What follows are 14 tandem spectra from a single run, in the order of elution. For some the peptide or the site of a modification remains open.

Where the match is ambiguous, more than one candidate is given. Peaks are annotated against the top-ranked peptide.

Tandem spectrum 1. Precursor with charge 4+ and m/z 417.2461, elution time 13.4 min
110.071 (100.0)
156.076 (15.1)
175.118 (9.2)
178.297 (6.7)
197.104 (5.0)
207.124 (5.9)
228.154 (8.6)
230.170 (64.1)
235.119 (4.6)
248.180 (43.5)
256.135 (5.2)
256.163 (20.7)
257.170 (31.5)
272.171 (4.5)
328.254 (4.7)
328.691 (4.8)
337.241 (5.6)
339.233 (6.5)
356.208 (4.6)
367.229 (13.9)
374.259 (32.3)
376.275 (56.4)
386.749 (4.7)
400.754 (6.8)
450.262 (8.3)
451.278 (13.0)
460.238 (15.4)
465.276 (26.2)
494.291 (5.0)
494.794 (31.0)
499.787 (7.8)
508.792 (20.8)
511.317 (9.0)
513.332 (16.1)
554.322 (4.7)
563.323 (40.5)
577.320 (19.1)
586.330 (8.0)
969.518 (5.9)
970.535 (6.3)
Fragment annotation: none made
Matches: no peptide assigned

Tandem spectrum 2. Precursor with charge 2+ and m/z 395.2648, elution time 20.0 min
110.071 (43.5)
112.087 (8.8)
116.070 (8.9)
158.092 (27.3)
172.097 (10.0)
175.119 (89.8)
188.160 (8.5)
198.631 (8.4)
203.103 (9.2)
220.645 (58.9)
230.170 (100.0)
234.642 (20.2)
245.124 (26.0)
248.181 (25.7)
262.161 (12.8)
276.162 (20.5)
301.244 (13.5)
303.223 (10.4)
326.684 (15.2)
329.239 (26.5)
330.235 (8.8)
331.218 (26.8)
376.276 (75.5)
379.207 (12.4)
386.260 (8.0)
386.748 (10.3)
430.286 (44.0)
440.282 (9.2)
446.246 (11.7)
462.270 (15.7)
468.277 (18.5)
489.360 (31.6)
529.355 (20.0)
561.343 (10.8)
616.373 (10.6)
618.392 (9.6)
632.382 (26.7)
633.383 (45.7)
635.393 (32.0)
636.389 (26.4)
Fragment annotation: none made
Matches: unknown

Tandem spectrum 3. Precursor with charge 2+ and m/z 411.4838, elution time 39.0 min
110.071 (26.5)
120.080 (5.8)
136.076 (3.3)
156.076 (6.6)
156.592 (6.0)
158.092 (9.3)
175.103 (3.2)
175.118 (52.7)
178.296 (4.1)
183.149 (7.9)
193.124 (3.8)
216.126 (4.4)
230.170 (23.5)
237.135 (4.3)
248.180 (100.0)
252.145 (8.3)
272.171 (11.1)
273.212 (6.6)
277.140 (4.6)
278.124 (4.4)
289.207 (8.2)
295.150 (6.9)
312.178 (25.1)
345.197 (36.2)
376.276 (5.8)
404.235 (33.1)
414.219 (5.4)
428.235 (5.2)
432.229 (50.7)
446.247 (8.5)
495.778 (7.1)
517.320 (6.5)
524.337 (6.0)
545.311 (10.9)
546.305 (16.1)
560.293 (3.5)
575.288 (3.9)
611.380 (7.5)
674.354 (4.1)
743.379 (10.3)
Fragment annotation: none made
Matches: unknown

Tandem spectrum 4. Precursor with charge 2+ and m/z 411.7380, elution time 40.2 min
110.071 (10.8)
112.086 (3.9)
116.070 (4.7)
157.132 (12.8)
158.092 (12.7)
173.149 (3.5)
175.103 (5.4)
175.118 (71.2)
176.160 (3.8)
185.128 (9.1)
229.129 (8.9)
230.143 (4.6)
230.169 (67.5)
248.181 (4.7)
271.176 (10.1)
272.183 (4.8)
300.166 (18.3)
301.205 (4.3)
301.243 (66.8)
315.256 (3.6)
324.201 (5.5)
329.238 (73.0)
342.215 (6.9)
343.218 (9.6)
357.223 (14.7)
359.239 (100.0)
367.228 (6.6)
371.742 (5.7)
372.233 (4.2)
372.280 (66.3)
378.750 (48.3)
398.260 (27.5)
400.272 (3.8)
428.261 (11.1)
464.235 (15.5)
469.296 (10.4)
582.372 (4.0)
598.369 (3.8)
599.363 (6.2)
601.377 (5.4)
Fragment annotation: none made
Matches: unassigned

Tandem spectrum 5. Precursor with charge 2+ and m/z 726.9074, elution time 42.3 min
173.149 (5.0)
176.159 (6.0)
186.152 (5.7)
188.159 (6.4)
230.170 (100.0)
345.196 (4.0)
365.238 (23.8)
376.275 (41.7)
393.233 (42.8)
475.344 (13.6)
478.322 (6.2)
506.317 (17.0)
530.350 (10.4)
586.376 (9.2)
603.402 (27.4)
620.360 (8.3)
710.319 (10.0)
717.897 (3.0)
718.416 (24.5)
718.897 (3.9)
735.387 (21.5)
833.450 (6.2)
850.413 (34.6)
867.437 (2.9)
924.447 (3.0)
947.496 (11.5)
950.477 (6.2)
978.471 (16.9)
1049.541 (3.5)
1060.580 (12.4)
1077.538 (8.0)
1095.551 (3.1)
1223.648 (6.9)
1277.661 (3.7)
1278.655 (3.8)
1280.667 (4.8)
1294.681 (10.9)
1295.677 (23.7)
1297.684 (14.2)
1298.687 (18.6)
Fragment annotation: none made
Matches: unknown

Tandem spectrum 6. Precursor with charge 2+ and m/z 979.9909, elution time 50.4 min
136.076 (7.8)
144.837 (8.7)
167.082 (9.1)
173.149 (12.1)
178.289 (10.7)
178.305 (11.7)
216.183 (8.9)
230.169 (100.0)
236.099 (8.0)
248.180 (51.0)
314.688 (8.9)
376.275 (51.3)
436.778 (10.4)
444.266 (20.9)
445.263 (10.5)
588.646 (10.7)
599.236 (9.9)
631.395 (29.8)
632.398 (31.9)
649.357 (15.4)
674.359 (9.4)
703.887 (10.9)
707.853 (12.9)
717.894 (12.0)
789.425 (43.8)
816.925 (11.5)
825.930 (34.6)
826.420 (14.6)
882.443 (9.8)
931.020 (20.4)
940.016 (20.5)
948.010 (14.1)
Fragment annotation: none made
Matches: no reliable match

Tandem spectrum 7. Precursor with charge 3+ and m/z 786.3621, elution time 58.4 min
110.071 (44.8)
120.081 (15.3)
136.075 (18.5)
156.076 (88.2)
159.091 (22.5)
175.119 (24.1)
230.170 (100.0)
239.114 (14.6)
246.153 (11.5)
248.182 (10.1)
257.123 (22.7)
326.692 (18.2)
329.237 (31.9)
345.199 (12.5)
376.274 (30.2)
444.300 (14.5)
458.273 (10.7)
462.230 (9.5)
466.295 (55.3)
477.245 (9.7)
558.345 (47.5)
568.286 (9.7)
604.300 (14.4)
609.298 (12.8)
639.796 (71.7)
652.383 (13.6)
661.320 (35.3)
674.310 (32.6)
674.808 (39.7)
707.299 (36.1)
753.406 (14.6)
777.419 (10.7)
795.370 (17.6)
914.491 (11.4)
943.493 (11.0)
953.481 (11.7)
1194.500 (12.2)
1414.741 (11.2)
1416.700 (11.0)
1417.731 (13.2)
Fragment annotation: none made
Matches: unidentified

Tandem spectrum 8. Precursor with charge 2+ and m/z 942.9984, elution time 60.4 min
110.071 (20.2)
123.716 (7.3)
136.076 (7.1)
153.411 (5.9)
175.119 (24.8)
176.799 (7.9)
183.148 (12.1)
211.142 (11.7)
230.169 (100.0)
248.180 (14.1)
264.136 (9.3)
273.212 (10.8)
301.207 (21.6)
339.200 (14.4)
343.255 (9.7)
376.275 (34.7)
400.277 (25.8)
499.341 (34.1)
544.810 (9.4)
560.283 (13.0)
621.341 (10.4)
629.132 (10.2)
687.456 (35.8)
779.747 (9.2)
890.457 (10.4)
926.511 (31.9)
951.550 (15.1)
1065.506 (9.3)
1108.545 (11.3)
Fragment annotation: none made
Matches: no reliable match

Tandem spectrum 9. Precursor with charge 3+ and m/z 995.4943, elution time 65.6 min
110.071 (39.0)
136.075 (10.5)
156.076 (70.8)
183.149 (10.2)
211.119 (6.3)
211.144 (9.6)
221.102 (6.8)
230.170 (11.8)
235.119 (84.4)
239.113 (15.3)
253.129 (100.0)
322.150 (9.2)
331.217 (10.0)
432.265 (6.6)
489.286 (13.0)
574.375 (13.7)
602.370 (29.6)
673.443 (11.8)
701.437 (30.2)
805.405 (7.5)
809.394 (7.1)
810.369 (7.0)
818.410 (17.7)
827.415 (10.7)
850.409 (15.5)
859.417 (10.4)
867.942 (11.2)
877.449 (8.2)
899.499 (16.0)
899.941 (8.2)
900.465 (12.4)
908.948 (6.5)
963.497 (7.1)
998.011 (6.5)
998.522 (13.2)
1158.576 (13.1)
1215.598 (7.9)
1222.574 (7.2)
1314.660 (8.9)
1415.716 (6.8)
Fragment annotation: none made
Matches: unidentified

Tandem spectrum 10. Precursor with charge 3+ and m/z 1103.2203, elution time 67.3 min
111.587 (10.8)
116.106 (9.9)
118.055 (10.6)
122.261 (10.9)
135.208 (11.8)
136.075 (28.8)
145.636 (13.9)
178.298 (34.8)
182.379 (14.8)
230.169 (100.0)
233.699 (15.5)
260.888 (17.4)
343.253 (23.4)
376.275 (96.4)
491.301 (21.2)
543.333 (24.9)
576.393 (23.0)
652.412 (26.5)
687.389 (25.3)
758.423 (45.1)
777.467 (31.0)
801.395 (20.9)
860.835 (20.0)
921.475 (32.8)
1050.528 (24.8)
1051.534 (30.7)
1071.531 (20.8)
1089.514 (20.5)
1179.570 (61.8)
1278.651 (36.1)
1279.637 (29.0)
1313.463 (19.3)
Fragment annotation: y1 +K[TMT6plex] at 376.275; y3 +SI at 576.393; y5 +SN at 777.467; b1 +[TMT6plex]-L at 343.253; b3 +AE at 543.333; b5 +GS at 687.389; b6 +A at 758.423; b7 +Y at 921.475; b8 +E at 1050.528; b9 +E at 1179.570; b10 +V at 1278.651; Y immonium at 136.075; intact tag at 230.169; b8+i at 1051.534
Matches:
1. [TMT6plex]-LAEGSAYEEVPTSVM[Oxidation]YSENDISNSIK[TMT6plex] [90%]
Theoretical neutral mass: 3306.6219 Da | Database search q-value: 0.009 | Taxon: Mus musculus

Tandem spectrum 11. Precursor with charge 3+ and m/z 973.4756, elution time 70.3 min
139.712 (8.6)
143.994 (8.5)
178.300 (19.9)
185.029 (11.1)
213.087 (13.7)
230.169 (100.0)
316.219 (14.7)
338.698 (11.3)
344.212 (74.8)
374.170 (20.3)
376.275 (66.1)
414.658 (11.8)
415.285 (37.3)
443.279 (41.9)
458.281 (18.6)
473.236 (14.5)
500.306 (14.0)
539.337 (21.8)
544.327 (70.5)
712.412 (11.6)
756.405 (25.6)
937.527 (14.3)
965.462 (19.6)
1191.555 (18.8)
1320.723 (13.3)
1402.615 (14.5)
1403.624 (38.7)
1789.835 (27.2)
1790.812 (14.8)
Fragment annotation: none made
Matches: no peptide assigned

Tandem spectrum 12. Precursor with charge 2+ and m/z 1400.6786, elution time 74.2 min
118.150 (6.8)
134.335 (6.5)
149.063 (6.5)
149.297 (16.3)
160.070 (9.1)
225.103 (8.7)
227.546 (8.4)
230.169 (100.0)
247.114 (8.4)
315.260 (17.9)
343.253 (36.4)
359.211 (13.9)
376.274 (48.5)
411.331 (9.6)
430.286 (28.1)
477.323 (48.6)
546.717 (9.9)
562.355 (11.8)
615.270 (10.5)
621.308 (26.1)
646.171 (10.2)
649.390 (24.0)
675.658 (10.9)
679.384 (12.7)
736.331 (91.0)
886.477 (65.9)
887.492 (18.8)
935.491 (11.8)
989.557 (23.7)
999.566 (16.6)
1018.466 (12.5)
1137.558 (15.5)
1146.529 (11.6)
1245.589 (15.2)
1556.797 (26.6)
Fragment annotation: y1 +K[TMT6plex] at 376.274; y2 +T at 477.323; y4 +SD at 679.384; y6 +QQ at 935.491; y8 +SD at 1137.558; b1 +[TMT6plex]-L at 343.253; b2 +S at 430.286; b6 at 886.477; b7 +I at 999.566; a1 at 315.260; intact tag at 230.169
Matches:
1. [TMT6plex]-LSLNNDIFEADSDSDQQSDTK[TMT6plex] [90%]
Theoretical neutral mass: 2799.3452 Da | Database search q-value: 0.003 | Taxon: Mus musculus

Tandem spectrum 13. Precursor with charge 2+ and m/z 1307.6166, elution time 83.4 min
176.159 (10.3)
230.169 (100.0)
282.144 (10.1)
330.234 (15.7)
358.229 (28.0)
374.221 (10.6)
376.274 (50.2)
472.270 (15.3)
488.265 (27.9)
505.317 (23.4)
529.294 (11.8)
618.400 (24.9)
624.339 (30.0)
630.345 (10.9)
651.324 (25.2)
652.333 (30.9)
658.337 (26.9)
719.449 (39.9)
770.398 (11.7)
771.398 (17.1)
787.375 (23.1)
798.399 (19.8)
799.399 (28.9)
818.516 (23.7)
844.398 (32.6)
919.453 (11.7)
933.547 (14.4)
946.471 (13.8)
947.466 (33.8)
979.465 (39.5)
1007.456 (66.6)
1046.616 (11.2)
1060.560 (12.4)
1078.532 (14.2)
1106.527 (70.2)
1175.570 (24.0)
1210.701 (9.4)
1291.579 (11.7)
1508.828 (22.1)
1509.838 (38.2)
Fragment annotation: none made
Matches: not identified
Seems to contain ions of: [TMT6plex]-QNGEEGYVPTTYIDVTLEK[TMT6plex]/2 at m/z 1307.68, with y1 at 376.274; b2 at 472.270; y2 at 505.317; b3 at 529.294; y3 at 618.400; b4 at 658.337; y4 at 719.449; b5 at 787.375; y5 at 818.516; b6 at 844.398; y6 at 933.547; b8 at 1106.527

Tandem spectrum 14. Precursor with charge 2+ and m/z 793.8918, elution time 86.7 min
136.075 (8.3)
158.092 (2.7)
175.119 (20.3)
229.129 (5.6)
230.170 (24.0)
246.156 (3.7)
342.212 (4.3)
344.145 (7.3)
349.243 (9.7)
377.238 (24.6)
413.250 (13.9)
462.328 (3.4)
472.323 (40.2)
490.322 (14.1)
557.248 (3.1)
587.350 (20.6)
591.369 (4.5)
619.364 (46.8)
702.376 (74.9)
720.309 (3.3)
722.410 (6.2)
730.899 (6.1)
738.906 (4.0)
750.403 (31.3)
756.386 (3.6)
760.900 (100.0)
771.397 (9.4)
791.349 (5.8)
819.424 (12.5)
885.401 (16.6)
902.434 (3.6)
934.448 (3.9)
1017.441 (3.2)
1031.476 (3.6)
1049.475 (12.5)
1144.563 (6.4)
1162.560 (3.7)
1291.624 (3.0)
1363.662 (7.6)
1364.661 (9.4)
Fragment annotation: y1 +R at 175.119; y2 +A at 246.156; y4 +LL at 472.323; y5 +D at 587.350; y1-NH3 at 158.092; y2-NH3 at 229.129; y3-NH3 at 342.212
Matches:
1. [Acetyl]-MC[Carbamidomethyl]RPPRC[Carbamidomethyl]DLLAR [60%]

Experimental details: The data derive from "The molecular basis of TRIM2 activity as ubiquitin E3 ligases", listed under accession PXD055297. Organisms in this study: Homo sapiens and Mus musculus. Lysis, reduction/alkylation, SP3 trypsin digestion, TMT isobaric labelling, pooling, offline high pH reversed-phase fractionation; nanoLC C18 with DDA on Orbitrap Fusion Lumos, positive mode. Sample conditions: method: TMT isobaric labelling, high pH reversed-phase fractionation, nanoLC-MS/MS DDA; fraction: fraction 10. The proteins were cleaved with trypsin. The technique used to fragment the peptides was HCD.